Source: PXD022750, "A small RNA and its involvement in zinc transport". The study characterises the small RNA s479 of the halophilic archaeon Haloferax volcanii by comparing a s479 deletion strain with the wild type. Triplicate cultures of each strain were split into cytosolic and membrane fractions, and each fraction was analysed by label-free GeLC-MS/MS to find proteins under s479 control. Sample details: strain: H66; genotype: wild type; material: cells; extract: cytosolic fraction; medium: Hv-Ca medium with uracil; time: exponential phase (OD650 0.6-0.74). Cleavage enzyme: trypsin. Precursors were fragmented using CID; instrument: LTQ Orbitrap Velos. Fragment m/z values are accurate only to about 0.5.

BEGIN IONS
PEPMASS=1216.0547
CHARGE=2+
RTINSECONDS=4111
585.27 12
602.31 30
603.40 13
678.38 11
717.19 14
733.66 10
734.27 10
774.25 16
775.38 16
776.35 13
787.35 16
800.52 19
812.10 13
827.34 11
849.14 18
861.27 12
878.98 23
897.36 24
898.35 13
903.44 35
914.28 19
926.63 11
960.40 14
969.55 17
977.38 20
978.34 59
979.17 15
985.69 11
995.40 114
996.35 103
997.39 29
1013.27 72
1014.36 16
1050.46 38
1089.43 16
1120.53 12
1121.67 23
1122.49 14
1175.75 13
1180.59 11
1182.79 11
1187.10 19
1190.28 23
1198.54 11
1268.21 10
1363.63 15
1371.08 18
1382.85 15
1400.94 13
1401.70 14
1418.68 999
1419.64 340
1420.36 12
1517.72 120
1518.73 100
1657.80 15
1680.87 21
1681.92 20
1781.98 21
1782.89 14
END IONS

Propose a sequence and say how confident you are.
FNSDDATYVPISAFEGDNIAER
How sure: 0.99

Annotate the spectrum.
1418.68 (y13), 1419.64 (y13 13C), 1517.72 (y14), 995.40 (b9-H2O), 1518.73 (y14 13C), 1013.27 (b9), 1050.46 (y9), 903.44 (y8), 602.31 (y5), 897.36 (b8-NH3), 1121.67 (y10), 1781.98 (y16), 1680.87 (y15), 1681.92 (y15 13C), 1014.36 (b9 13C), 1122.49 (y10 13C), 1782.89 (y16 13C), 603.40 (y5 13C), 898.35 (b8-NH3 13C)

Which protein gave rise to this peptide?
Elongation factor 1-alpha (tuf, A0A6C0USX6), residues 173 to 194 (shared; other genes: 1).